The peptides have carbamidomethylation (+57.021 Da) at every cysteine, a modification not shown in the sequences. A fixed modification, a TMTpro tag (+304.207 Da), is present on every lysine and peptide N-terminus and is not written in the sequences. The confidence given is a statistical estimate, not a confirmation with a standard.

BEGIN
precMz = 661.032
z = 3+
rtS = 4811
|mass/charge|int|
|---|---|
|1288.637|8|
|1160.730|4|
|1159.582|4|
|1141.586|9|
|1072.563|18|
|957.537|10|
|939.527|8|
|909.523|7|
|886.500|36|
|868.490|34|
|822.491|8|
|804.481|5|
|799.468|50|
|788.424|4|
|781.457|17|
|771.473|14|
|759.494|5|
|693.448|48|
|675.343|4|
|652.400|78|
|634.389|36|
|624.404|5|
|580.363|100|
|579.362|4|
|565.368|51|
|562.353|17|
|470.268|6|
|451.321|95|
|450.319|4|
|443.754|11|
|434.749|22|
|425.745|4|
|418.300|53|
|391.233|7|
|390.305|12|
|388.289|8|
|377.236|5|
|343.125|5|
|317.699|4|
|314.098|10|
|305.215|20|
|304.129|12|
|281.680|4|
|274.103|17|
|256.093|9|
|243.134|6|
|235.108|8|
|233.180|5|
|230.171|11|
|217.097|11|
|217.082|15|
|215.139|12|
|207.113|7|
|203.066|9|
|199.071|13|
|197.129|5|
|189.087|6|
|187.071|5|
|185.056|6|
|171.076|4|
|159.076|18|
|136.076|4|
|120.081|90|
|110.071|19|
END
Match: IFSFSADSELEK, 0.99
Elemental formula: C78[13C]14H143N15[15N]4O28
Calculated mass: 1980.0701 Da
Explained intensity: 85%
Source protein: Arf-GAP with Rho-GAP domain, ANK repeat and PH domain-containing protein 1 (ARAP1, Q96P48)
Protein's organism: Homo sapiens
Observed mass: 1980.074 Da
Assignments:
- F immonium, 120.08
- internal SA, 159.08
- internal DS-H2O, 185.06
- internal AD, 187.07
- internal SE-CO, 189.09
- internal SE-H2O, 199.07
- internal DS, 203.07
- internal FS-CO, 207.11
- internal EL-CO, 215.14
- internal SE, 217.08
- internal FS-H2O, 217.10
- internal FS, 235.11
- internal EL, 243.13
- internal SAD-H2O, 256.09
- internal SAD, 274.10
- y2-H2O++, 281.68
- whole tag, 305.22
- a1, 390.31
- b1, 418.30
- y1, 451.32
- y2-H2O, 562.35
- b2, 565.37
- y2, 580.36
- a3, 624.40
- b3-H2O, 634.39
- b3, 652.40
- y3, 693.45
- a4, 771.47
- b4-H2O, 781.46
- b4, 799.47
- y4-H2O, 804.48
- y4, 822.49
- b5-H2O, 868.49
- b5, 886.50
- y5, 909.52
- b6-H2O, 939.53
- b6, 957.54
- b7, 1072.56
- b8-H2O, 1141.59
- b9, 1288.64

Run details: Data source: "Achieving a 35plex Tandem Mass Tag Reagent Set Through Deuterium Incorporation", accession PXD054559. The origin of the sample is Homo sapiens. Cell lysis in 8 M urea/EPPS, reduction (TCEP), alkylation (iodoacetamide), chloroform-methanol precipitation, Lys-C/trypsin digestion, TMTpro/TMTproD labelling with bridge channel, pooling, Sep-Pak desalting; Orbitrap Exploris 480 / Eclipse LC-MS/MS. Experimental condition: material: cells. Enzyme used for proteolysis: trypsin. Fragmentation | HCD.